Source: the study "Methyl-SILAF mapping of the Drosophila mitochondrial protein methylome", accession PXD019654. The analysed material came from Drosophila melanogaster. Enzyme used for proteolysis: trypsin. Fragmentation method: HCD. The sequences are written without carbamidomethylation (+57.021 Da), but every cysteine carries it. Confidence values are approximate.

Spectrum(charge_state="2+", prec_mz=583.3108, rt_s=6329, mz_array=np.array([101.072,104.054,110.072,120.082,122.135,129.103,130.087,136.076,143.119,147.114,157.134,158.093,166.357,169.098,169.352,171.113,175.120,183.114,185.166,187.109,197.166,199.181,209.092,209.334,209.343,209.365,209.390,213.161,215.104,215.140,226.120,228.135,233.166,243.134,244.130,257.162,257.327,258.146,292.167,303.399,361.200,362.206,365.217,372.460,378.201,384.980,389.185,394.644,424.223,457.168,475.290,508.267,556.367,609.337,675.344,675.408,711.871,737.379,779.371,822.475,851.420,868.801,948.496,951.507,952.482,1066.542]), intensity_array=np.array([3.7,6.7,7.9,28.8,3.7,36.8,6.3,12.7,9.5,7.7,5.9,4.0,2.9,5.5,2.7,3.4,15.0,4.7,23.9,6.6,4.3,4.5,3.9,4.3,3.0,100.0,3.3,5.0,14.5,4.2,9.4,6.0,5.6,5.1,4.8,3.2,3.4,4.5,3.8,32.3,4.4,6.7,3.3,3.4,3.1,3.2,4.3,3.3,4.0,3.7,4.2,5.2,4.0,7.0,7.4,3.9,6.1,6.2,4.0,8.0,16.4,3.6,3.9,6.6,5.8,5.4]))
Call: VDEFSLLSQK
ID confidence: very strong, 99%
Lower-ranked matches: none
Modifications: none; Calculated monoisotopic mass: 1164.6027 Da; Intensity explained: 25%; Observed mass: 1164.607 Da; Stretches of unproven order: S5-L6, S8-Q9
Fragment assignments:
- imm Q, 101.07
- imm F, 120.08
- y(1)-H2O, 129.10
- y(1)-NH3, 130.09
- y(1), 147.11
- a(2), 187.11
- b(2), 215.10
- y(2)-H2O, 257.16
- y(2)-NH3, 258.15
- y(3), 362.21
- y(4), 475.29
- y(6), 675.41
- y(7), 822.48
- y(9), 1066.54